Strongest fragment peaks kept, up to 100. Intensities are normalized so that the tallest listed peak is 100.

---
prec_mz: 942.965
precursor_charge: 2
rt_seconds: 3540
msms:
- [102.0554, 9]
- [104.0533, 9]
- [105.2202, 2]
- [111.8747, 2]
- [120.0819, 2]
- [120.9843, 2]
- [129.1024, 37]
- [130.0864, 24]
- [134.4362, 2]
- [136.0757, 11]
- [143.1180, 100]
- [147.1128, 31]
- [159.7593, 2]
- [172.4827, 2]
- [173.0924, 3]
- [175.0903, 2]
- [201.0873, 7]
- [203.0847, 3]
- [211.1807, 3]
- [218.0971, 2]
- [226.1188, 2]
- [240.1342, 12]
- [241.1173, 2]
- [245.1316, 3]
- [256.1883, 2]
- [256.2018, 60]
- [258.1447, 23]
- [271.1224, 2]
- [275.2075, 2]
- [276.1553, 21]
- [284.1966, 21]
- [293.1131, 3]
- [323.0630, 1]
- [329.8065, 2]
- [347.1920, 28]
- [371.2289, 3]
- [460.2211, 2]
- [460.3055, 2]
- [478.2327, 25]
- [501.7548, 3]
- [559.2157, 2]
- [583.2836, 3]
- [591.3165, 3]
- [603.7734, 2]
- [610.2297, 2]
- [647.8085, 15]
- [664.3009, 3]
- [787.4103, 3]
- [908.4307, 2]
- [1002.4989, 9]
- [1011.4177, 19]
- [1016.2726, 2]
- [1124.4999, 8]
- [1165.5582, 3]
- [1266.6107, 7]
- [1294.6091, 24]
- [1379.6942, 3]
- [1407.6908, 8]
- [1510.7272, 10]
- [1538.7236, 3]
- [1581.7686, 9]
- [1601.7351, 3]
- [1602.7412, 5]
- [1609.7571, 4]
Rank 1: [+57.0215]-ILSEMRSQYEIMAEK (prob. 70%)
Measured neutral mass: 1883.915 Da
Peaks accounted for: 143.1180: a1 | 256.2018: a2 | 129.1024: y1-18 | 147.1128: y1 | 347.1920: y3 | 478.2327: y4 | 1294.6091: b10 | 130.0864: y1-17 | 258.1447: y2-18 | 276.1553: y2 | 284.1966: b2 | 647.8085: b10^2+ | 136.0757: immonium Y | 1581.7686: a13 | 1002.4989: b8 | 104.0533: immonium M | 102.0554: immonium E | 1407.6908: b11 | 1266.6107: a10 | 201.0873: internal AE | 1602.7412: y13 M+1 | 1609.7571: b13 | 1379.6942: a11 | 245.1316: internal IM | 203.0847: internal MA | 371.2289: b3 | 501.7548: b8^2+ | 1165.5582: b9 | 591.3165: y5 | 173.0924: internal AE-28 | 1601.7351: y13 | 293.1131: internal YE | 583.2836: b9^2+ | 787.4103: b6 | 1538.7236: b12 | 460.2211: y4-18 | 175.0903: internal MA-28

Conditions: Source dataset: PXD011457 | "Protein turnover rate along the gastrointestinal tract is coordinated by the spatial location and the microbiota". Source species: Mus musculus. Conditions of this sample: fraction: SAX fraction pH 3. Peptides were produced with trypsin as the protease. Fragmentation was done with HCD.